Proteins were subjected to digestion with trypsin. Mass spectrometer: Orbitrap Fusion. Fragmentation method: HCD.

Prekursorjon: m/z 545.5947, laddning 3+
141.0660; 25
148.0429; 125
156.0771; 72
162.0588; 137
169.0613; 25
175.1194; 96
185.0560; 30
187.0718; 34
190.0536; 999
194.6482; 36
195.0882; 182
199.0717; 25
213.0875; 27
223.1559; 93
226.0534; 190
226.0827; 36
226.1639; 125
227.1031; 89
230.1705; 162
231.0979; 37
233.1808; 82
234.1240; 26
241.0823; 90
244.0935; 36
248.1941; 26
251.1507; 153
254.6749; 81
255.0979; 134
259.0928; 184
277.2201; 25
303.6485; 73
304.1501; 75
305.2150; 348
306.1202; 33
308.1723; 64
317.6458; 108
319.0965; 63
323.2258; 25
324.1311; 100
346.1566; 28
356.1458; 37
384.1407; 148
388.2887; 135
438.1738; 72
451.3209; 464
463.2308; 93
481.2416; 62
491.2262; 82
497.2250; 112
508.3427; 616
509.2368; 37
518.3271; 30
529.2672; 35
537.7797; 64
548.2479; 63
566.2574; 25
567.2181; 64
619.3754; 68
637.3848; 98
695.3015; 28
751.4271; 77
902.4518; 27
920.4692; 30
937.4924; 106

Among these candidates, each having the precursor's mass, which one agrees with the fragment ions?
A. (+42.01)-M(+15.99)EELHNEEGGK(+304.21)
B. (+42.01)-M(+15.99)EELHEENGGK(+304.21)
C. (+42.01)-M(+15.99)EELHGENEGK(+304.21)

Option C: (+42.01)-M(+15.99)EELHGENEGK(+304.21).

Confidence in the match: secure
Fragment assignments: 162.0588 (a1), 169.0613 (int. GE-H2O), 187.0718 (int. GE), 190.0536 (b1), 195.0882 (int. HG), 223.1559 (int. LH-CO), 226.0827 (int. EN-H2O), 226.1639 (y1^2), 231.0979 (int. EE-CO), 241.0823 (int. EE-H2O), 244.0935 (int. EN), 251.1507 (int. LH), 254.6749 (y2^2), 255.0979 (b2-CH4SO), 259.0928 (int. EE), 305.2150 (whole tag), 306.1202 (int. HGE-H2O), 308.1723 (int. LHG), 319.0965 (b2), 324.1311 (int. HGE), 384.1407 (b3-CH4SO), 438.1738 (int. HGEN), 451.3209 (y1), 497.2250 (b4-CH4SO), 508.3427 (y2), 509.2368 (int. EELH), 529.2672 (y7-NH3^2), 537.7797 (y7^2), 619.3754 (y3-H2O), 637.3848 (y3), 751.4271 (y4), 920.4692 (y6-NH3), 937.4924 (y6)